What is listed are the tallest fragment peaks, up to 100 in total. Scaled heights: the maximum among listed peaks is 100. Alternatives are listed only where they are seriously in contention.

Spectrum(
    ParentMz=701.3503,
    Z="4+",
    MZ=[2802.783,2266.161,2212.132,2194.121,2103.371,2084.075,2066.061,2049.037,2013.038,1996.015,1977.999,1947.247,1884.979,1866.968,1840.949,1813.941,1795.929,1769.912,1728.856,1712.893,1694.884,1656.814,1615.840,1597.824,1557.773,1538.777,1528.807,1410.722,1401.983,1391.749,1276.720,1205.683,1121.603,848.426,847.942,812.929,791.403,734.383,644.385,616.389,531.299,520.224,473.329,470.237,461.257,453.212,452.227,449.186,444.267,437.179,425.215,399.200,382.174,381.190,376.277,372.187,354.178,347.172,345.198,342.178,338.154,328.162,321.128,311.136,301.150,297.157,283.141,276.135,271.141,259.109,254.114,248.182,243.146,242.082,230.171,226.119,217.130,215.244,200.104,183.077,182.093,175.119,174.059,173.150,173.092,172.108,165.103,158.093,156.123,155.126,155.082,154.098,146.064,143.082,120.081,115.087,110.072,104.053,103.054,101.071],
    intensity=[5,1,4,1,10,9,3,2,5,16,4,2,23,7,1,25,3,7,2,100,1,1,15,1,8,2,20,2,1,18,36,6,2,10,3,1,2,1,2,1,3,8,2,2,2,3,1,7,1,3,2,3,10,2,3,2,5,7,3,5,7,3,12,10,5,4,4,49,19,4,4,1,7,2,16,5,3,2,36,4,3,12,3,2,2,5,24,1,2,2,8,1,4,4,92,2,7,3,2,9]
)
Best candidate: [Acetyl]-MFQAAGAAQATPSHDAK[TMT6plex]GGGSSTVQR, 99%
Elemental formula: C114[13C]4H189N36[15N]O40S
Precursor error: +0.1 ppm
Cleavages seen: 19 of 25
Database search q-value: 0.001
Source protein: LIM domain-containing protein 2 (LIMD2, Q9BT23)
Location: 1-26
Taxon: Homo sapiens
Order not shown by the fragments: G6-A7, G20-Q25
Fragment matches: Imm-Q (101.071) | Imm-M (104.053) | Imm-H (110.072) | internal-AA-CO (115.087) | Imm-F (120.081) | internal-AA (143.082) | a1 (146.064) | internal-AT-H2O (155.082) | y1-NH3 (158.093) | internal-QA-CO (172.108) | internal-AT (173.092) | b1 (174.059) | y1 (175.119) | internal-QA (200.104) | intact tag (230.171) | y4-H2O^2 (243.146) | internal-QAA (271.141) | internal-FQ (276.135) | internal-QAT-H2O (283.141) | internal-QAT (301.150) | b2 (321.128) | internal-QAAG (328.162) | internal-AAQA (342.178) | internal-FQA (347.172) | internal-AQAT (372.187) | internal-PSHD (437.179) | b3 (449.186) | b4 (520.224) | y7 (734.383) | y8 (791.403) | y15-H2O^2 (847.942) | y9 (848.426) | y10 (1205.683) | y11 (1276.720) | y12 (1391.749) | y13 (1528.807) | y14-H2O (1597.824) | y14 (1615.840) | y15-H2O (1694.884) | y15 (1712.893) | y16-H2O (1795.929) | y16 (1813.941) | y17-H2O (1866.968) | y17 (1884.979) | y18-NH3 (1996.015) | y18 (2013.038) | y19-H2O (2066.061) | y19 (2084.075) | y21-H2O (2194.121) | y21 (2212.132) | y22-NH3 (2266.161)

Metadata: Sample source (organism): Homo sapiens. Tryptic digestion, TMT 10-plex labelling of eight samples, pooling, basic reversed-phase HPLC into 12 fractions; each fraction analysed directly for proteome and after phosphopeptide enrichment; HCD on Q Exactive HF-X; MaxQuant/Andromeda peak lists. Experimental condition: strain: iPSC line with NKX2-1 GFP and SFTPC tdTomato reporters; material: iPSC-derived alveolar epithelial type 2 cells; genotype: doxycycline-inducible KRAS G12D in AAVS1; extract: whole proteome; tmt mix: doxycycline vs vehicle. Protein digestion was performed with trypsin. Analysis was carried out on Q Exactive HF-X. Fragment m/z values are singly charged equivalents where a charge could be assigned, and as recorded otherwise.